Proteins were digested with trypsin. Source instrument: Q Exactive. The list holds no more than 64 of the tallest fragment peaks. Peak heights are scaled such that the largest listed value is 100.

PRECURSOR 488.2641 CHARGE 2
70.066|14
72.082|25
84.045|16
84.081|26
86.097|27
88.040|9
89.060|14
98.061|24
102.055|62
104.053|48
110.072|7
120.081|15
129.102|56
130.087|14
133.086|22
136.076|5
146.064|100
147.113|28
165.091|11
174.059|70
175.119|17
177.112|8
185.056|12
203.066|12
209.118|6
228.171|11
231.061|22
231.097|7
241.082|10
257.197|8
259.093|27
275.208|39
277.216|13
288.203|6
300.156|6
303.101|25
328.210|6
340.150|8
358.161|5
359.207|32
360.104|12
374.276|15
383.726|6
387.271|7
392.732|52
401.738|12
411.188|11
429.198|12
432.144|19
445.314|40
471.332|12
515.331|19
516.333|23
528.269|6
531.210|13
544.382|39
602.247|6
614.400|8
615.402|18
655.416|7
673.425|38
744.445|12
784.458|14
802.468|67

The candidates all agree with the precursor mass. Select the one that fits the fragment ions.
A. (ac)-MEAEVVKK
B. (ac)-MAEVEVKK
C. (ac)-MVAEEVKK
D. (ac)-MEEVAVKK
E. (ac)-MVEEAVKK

Best fit: D
The b and y ion matches total 9 for A, 7 for B, 7 for C, 13 for D and 9 for E.

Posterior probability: 0.99
Peak assignments: 72.082: immonium V, 84.045: immonium E-H2O, 84.081: immonium K-NH3, 102.055: immonium E, 104.053: immonium M, 129.102: y1-H2O, 130.087: y1-NH3, 146.064: a1, 147.113: y1, 174.059: b1, 228.171: int VK, 231.097: int EE-CO, 241.082: int EE-H2O, 257.197: y2-H2O, 259.093: int EE, 275.208: y2, 300.156: int EVA, 303.101: b2, 328.210: y6-H2O 2+, 340.150: int EEV-H2O, 358.161: int EEV, 374.276: y3, 392.732: y7-H2O 2+, 401.738: y7 2+, 429.198: int EEVA, 432.144: b3, 445.314: y4, 531.210: b4, 544.382: y5, 602.247: b5, 655.416: y6-H2O, 673.425: y6, 784.458: y7-H2O, 802.468: y7